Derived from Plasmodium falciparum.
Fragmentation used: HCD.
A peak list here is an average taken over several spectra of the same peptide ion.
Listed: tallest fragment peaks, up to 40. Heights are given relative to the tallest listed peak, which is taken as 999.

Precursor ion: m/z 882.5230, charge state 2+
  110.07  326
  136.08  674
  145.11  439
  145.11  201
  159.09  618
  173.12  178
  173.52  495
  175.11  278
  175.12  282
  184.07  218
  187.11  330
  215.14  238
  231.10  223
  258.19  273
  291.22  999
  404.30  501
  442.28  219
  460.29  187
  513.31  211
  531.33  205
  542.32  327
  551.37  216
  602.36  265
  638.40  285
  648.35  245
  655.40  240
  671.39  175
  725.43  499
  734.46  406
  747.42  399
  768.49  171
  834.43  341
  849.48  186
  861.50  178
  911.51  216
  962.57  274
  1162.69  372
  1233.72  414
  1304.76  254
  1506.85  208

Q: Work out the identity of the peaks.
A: y1 (175.12), y6 (734.46), y7 (849.48), y8 (962.57), y10 (1162.69), y11 (1233.72), y12 (1304.76), y14 (1506.85), b1 (258.19), b3 (460.29), b4 (531.33), b5 (602.36), b3-H2O (442.28), b4-H2O (513.31), b6-H2O (671.39), tag ion (145.11)

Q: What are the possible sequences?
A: (+144.10)-LTTAASLLDVFVLTR (prob. 99%)

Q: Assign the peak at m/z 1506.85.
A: That peak, m/z 1506.85, is y14: the last 14 residues (TTAASLLDVFVLTR), charge 1+.

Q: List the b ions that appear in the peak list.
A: b1, b3, b4 and b5.

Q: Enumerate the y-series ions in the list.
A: y1, y6, y7, y8, y10, y11, y12 and y14.